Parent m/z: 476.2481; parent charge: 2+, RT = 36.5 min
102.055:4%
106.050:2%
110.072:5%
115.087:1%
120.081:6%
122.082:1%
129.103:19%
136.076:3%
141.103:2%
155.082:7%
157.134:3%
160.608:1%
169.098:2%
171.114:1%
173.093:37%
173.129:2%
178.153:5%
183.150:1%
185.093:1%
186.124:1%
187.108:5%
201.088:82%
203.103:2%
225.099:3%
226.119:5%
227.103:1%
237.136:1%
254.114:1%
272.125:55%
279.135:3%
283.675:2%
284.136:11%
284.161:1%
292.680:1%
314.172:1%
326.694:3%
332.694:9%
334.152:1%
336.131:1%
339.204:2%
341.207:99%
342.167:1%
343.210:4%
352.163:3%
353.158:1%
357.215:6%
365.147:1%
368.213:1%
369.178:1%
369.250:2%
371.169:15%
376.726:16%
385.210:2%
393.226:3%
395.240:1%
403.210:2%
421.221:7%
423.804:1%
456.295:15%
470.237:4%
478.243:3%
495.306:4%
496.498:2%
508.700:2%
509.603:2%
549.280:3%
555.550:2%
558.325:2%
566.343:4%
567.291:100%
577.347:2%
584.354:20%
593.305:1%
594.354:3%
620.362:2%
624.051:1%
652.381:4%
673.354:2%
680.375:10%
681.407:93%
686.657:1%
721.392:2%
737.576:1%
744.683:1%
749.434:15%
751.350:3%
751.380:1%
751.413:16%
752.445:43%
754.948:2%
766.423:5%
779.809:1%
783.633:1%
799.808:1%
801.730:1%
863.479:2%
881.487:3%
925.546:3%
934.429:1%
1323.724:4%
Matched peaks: Imm-E (102.055); Imm-H (110.072); a2 (173.093); b2 (201.088); int(SH) (225.099); b3-H2O (254.114); b3 (272.125); y3 (284.136); int(PVS) (284.161); int(EAL) (314.172); y4-H2O (353.158); a4 (357.215); y4 (371.169); b4 (385.210); int(PVSH) (421.221); y5 (470.237); int(PVSHG) (478.243); y6-H2O (549.280); y6 (567.291); y7 (680.375); y8 (751.413)
Top candidate: AEALPVSHGA, high
Formula: C41H66N12O14
Precursor error: -0.5 ppm
Intensity explained: 43%
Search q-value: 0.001
Precursor neutral mass: 950.482 Da
Likely co-fragmented peptide: AEAPQLRPA (2+, m/z 476.76): y2 (187.108); y3 (343.210); b4 (369.178); y4 (456.295); y5 (584.354); y6 (681.407); y7 (752.445); b7 (766.423); b8 (863.479); y8 (881.487)

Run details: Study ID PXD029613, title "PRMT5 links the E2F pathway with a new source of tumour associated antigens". Sample source (organism): Homo sapiens. Sample details: strain: HCT116; material: colon cancer cells. Digestion: none; peptides measured without protease treatment. The data come from Orbitrap Fusion Lumos.